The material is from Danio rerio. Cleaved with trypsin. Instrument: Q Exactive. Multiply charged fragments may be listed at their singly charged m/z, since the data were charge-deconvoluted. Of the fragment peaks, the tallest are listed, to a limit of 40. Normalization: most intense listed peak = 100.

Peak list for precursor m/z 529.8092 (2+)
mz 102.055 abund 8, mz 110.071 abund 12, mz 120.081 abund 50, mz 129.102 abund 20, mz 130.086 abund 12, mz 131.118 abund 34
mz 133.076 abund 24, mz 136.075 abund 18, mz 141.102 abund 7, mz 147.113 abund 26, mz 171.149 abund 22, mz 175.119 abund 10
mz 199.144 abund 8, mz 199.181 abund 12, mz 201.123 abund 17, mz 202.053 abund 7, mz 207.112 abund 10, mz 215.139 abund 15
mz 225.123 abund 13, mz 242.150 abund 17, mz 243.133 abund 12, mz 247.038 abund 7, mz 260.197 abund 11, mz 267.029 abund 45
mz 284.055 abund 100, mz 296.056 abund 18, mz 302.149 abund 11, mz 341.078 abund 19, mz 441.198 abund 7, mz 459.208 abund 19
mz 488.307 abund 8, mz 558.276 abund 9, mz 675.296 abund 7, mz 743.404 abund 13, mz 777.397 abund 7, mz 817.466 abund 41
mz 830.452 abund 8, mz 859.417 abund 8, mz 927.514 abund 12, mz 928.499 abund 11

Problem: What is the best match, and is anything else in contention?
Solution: LQSEIEVIK
Chance of being right: 99%

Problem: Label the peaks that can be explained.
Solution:
147.113 → y1
260.197 → y2
488.307 → y4
817.466 → y7
242.150 → b2
129.102 → y1-H2O
130.086 → y1-NH3
927.514 → y8-H2O
928.499 → y8-NH3
225.123 → b2-NH3
441.198 → b4-NH3
459.208 → int(SEIE)
102.055 → imm(E)